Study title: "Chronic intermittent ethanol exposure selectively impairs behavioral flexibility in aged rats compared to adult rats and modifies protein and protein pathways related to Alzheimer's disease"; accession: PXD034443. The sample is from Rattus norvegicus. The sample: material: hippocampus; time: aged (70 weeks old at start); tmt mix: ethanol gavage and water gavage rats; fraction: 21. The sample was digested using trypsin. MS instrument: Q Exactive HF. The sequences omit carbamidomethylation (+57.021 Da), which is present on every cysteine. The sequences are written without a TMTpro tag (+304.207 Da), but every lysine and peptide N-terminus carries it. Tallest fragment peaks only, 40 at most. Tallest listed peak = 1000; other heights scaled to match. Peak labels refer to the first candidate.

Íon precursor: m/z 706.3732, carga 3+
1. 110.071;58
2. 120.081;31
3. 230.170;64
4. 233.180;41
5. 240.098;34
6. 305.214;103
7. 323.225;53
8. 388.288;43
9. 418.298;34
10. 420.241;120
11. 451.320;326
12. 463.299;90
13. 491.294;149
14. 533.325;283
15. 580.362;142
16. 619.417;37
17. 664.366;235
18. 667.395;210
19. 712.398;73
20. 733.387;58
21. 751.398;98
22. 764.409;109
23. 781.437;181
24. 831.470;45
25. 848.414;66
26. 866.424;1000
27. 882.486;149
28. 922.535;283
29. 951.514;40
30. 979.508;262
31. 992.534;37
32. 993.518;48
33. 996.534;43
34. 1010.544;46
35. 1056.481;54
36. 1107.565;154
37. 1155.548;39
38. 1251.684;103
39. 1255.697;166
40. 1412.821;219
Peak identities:
mz,ion
305.214,cleaved tag
420.241,b1
451.320,y1
533.325,b2
580.362,y2
664.366,b3
667.395,y3
733.387,b4-H2O
751.398,b4
764.409,y4-NH3
781.437,y4
848.414,b5-H2O
866.424,b5
882.486,y5
951.514,a6
979.508,b6
992.534,y6-H2O
993.518,y6-NH3
1010.544,y6
1107.565,b7
1251.684,y8
Putative IDs:
1. DIMSDLQQTNSEK (confidence 99%)
Mass error: +0.5 ppm
Explained intensity: 71%
Backbone bonds with an ion: 12 of 12
Precursor neutral mass: 2116.098 Da
Order not fixed by the main ion series: none